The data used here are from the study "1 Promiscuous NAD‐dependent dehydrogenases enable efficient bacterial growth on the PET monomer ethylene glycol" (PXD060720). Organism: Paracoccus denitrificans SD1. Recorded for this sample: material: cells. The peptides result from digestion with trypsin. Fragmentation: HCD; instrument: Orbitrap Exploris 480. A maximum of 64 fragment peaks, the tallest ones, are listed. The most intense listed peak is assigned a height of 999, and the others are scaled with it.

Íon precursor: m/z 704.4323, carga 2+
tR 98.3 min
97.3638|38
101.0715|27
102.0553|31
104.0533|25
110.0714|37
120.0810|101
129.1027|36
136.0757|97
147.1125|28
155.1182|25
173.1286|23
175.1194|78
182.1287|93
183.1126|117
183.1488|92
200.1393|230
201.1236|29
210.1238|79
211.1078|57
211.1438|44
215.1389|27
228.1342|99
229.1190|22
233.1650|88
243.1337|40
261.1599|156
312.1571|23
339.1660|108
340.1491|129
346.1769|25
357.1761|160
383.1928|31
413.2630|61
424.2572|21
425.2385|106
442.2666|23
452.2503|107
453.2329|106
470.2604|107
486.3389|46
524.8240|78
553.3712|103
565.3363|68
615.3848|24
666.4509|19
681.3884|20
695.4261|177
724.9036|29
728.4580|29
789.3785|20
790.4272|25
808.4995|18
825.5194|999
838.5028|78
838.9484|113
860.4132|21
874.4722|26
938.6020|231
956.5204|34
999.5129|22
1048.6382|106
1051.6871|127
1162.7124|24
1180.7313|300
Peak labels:
m/z 175.1194: y1 +R
m/z 486.3389: y4 +VIV
m/z 615.3848: y5 +E
m/z 825.5194: y7 +PL
m/z 413.2630: y7 2+
m/z 938.6020: y8 +I
m/z 1051.6871: y9 +I
m/z 1180.7313: y10 +E
m/z 228.1342: b2 +QV
m/z 357.1761: b3 +E
m/z 470.2604: b4 +I
m/z 808.4995: y7-NH3
m/z 1162.7124: y10-H2O
m/z 210.1238: b2-H2O
m/z 211.1078: b2-NH3
m/z 339.1660: b3-H2O
m/z 340.1491: b3-NH3
m/z 452.2503: b4-H2O
m/z 453.2329: b4-NH3
m/z 565.3363: b5-H2O
m/z 101.0715: a1
m/z 200.1393: a2
m/z 442.2666: a4
m/z 695.4261: precursor-H2O 2+
m/z 183.1488: int. IP-CO
m/z 201.1236: int. VE-CO
m/z 211.1438: int. IP
m/z 215.1389: int. EI-CO
m/z 229.1190: int. VE
m/z 243.1337: int. EI
m/z 102.0553: immonium E
Peptide matches:
1) QVEIIPLEVIVR, firm, 99%
Chemical formula: C65H114N16O18; Explained intensity: 67%; Backbone bonds with an ion: 7 of 11; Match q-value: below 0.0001; Protein match: Phosphoribosylaminoimidazole-succinocarboxamide synthase (purC, A1B601); Protein positions: 84-95
Likely interfering peptide: IFVPIGDIPPLVK/2 at m/z 704.43, with y1 147.1125, b2 261.1599, y5 553.3712, y6 666.4509, y8 838.5028, y10 1048.6382